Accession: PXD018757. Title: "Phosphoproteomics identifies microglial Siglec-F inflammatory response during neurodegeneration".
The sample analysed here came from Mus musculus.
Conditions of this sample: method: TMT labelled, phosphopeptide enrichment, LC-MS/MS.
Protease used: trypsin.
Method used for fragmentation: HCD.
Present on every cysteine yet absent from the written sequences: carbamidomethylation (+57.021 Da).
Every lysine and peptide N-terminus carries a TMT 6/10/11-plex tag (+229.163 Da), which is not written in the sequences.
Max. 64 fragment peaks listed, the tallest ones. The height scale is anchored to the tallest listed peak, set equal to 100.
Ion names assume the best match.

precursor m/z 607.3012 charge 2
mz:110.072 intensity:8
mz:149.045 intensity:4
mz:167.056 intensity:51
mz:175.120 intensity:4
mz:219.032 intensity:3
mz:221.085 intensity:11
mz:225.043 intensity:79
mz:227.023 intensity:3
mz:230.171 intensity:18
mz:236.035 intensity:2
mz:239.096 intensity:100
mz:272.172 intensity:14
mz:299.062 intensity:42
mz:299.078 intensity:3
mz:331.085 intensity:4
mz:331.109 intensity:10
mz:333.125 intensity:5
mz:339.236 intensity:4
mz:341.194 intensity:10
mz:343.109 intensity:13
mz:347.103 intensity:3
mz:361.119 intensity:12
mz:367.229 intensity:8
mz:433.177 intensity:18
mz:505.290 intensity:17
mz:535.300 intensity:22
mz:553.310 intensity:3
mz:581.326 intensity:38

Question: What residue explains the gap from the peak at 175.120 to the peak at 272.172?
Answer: A difference of 97.052 is observed; it matches proline (P), residue mass 97.053.

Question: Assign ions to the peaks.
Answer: 175.12 [y1]; 272.17 [y2]; 367.23 [b1]; 581.33 [b3]; 341.19 [y3-H3PO4]; 535.30 [y5-H3PO4]; 339.24 [a1]; 110.07 [imm H]; 230.17 [cleaved tag]

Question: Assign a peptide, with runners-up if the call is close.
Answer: HVDPPS[+79.9663]PR
Reliability: 0.99